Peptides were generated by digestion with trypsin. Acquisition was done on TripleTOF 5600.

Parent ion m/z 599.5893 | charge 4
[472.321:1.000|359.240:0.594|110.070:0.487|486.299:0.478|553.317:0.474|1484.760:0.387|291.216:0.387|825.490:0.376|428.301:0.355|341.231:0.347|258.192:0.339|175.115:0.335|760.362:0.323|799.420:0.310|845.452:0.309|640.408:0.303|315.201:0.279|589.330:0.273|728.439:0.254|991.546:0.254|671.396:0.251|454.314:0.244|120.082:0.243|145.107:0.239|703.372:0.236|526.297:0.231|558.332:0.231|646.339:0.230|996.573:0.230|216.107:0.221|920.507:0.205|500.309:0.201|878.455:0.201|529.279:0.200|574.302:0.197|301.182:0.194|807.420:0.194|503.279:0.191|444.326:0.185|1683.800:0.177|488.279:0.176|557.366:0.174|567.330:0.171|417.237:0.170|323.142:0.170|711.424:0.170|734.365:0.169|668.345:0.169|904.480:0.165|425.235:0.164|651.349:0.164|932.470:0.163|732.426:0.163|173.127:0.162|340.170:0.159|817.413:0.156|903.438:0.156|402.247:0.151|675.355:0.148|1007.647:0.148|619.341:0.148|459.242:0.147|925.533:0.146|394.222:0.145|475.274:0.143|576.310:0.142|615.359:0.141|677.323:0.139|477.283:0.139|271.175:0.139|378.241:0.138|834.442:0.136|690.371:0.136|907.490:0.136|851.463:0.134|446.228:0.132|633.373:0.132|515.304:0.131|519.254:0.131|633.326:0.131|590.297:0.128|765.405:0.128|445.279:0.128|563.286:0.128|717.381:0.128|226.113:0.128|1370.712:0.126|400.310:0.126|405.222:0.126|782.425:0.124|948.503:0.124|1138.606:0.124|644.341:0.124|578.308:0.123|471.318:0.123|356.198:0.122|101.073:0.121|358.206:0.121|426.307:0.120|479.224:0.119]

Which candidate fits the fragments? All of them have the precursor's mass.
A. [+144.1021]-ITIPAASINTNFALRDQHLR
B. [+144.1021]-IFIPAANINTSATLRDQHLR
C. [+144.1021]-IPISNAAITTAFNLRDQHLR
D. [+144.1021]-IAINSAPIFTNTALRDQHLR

A
The b and y ions that match come to 11 for A, 4 for B, 7 for C and 5 for D.

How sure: very strong
Interpreted peaks: y1 at 175.115 | y4 at 553.317 | y5 at 668.345 | y9 2+ at 578.308 | y11 at 1370.712 | y12 at 1484.760 | y13 2+ at 799.420 | y15 2+ at 878.455 | b1 at 258.192 | b2 at 359.240 | b3 at 472.321 | b5 at 640.408 | b18 3+ at 703.372 | y2-NH3 at 271.175 | y6-NH3 at 807.420 | y7-NH3 at 920.507 | y8-NH3 at 991.546 | y9-NH3 at 1138.606 | y12-NH3 2+ at 734.365 | y14-NH3 2+ at 834.442 | b2-H2O at 341.231 | b3-H2O at 454.314 | a3 at 444.326 | imm H at 110.070 | imm F at 120.082 | cleaved tag at 145.107